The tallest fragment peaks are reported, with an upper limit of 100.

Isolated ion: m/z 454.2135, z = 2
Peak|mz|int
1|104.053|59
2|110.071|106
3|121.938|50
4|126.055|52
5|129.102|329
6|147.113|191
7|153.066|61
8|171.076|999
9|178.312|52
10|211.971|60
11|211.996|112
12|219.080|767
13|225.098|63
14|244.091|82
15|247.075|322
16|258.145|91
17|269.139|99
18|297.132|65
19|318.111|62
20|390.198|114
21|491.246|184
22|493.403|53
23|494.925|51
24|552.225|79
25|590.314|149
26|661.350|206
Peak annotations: y1 147.113, y3 390.198, y4 491.246, y5 590.314, y6 661.350, b2 247.075, b3 318.111, y1-H2O 129.102, y2-H2O 258.145, a2 219.080, NE internal 244.091, Imm-M 104.053
Sequence: DMAVTNEK (almost certain, 99%)
Precursor mass error: +0.8 ppm; Intensity explained: 57%; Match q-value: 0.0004; From protein: Cell shape-determining protein MreC (mreC, Q01466); Residues whose order the peaks leave open: D1-M2, N6-E7

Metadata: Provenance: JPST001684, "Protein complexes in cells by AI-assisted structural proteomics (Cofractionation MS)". Species: Bacillus subtilis subsp. subtilis str. 168. Recorded for this sample: strain: 168. Cleavage enzyme: trypsin. Instrument | Q Exactive.